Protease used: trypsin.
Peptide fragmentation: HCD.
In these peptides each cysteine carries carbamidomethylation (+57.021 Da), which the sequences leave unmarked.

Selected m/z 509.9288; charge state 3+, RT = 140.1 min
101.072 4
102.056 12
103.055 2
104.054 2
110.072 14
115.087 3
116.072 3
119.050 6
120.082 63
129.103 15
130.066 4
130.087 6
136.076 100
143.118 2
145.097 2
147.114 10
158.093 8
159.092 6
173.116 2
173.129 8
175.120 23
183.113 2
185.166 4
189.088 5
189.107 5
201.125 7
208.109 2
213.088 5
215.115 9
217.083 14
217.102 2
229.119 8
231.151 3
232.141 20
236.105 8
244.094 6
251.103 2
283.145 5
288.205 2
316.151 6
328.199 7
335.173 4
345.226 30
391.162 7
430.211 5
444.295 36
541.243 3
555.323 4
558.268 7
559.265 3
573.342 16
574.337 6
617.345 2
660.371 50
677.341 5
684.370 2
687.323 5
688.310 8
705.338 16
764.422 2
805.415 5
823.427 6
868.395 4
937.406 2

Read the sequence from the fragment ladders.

Precursor (3+) at m/z 509.9288: neutral mass 1526.765 Da.

y series | from C-terminus | start H2O + H+ (19.018):
y1 175.120: +156.102 = R
y2 232.141: +57.021 = G
y3 345.226: +113.085 = L/I
y4 444.295: +99.069 = V
y5 573.342: +129.047 = E
y6 660.371: +87.029 = S
y7 823.427: +163.056 = Y
The whole peptide (MH+) lies 704.34 above the last y ion, matching a stretch that the mass alone does not identify

b series, reading in from the N-terminus, initial value a proton (1.007):
b? 430.211: +429.204 = a stretch that the mass alone does not identify
b? 558.268: +128.057 = Q
b? 705.338: +147.070 = F
b? 868.395: +163.057 = Y

Together the steps give [gap 429.204]QFYSEVLGR, with each open stretch written as its mass. Each L may be isoleucine.

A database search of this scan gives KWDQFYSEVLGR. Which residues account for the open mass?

KWD accounts for the 429.204 gap (calc. 429.201).
The peptide's calculated mass is 1526.752 Da.

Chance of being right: 0.99
Labelled peaks:
y1 +R	175.120
y2 +G	232.141
y3 +L	345.226
y3++	173.116
y4 +V	444.295
y5 +E	573.342
y6 +S	660.371
y7 +Y	823.427
b2++ +KW	158.093
b3 +D	430.211
b4 +Q	558.268
b5 +F	705.338
b6 +Y	868.395
y2-NH3	215.115
y3-NH3	328.199
y5-H2O	555.323
y7-H2O	805.415
b4-NH3	541.243
b5-H2O	687.323
b5-NH3	688.310
a5	677.341
int. SE-CO	189.088
int. EV-CO	201.125
int. SE	217.083
int. EV	229.119
int. DQ	244.094
int. YS	251.103
int. SEV	316.151
int. DQF	391.162
imm. Q	101.072
imm. E	102.056
imm. F	120.082
imm. Y	136.076
imm. W	159.092